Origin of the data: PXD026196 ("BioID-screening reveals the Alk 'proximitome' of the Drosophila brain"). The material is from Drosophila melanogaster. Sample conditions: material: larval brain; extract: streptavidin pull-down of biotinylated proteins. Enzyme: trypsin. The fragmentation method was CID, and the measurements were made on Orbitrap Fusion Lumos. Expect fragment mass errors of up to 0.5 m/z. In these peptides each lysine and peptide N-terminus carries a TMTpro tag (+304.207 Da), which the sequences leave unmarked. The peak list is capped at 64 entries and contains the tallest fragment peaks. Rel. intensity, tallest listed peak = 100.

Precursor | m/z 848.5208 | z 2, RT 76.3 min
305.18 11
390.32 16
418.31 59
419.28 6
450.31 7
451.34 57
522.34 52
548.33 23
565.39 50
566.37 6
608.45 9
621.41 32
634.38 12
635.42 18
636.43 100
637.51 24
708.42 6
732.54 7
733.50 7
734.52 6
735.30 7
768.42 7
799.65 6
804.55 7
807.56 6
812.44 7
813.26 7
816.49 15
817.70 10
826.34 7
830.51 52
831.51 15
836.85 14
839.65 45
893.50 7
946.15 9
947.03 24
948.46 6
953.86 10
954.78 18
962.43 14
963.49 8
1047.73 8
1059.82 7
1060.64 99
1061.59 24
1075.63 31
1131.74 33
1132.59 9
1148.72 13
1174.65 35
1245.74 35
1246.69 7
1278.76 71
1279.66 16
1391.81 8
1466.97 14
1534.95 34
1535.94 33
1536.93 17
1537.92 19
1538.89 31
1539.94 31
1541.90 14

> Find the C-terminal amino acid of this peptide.
Lysine, i.e. K.

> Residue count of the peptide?
Length: 10 residues.

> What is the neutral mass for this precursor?
1695.027 Da [(m/z − 1.00728) × 2].

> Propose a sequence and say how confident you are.
* IFAPDNIVAK	0.99

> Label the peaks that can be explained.
* 390.32 = a1
* 418.31 = b1
* 419.28 = b1 13C
* 451.34 = y1
* 522.34 = y2
* 548.33 = b2-NH3
* 565.39 = b2
* 608.45 = a3
* 621.41 = y3
* 636.43 = b3
* 637.51 = b3 13C
* 733.50 = b4
* 734.52 = y4
* 830.51 = b5-H2O
* 839.65 = precursor-H2O^2+
* 962.43 = b6
* 963.49 = b6 13C
* 1047.73 = a7
* 1060.64 = y7
* 1061.59 = y7 13C
* 1075.63 = b7
* 1131.74 = y8
* 1132.59 = y8 13C
* 1174.65 = b8
* 1245.74 = b9
* 1246.69 = b9 13C
* 1278.76 = y9
* 1279.66 = y9 13C

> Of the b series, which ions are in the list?
b1, b2, b3, b4, b6, b7, b8 and b9.

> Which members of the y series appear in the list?
y1, y2, y3, y4, y7, y8 and y9.